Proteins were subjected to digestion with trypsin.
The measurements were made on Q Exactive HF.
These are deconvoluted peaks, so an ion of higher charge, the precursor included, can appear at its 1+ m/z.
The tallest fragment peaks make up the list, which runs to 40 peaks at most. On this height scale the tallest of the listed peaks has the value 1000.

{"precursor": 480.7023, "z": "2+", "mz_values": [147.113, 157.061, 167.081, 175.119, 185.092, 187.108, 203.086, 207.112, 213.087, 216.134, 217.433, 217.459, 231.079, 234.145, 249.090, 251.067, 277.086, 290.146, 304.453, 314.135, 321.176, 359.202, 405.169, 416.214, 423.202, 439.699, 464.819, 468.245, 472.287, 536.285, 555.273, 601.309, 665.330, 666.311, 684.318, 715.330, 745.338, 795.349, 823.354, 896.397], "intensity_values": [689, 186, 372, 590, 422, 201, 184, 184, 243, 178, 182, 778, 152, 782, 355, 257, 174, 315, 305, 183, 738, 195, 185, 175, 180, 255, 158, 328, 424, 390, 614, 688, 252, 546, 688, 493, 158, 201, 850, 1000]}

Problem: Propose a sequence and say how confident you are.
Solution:
1. M[Oxidation]EESFSSK, 0.99

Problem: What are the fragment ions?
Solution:
| m/z | ion |
|---|---|
| 147.113 | y1 |
| 234.145 | y2 |
| 321.176 | y3 |
| 468.245 | y4 |
| 555.273 | y5 |
| 684.318 | y6 |
| 277.086 | b2 |
| 216.134 | y2-18 |
| 666.311 | y6-18 |
| 795.349 | y7-18 |
| 213.087 | b2-64 |
| 249.090 | a2 |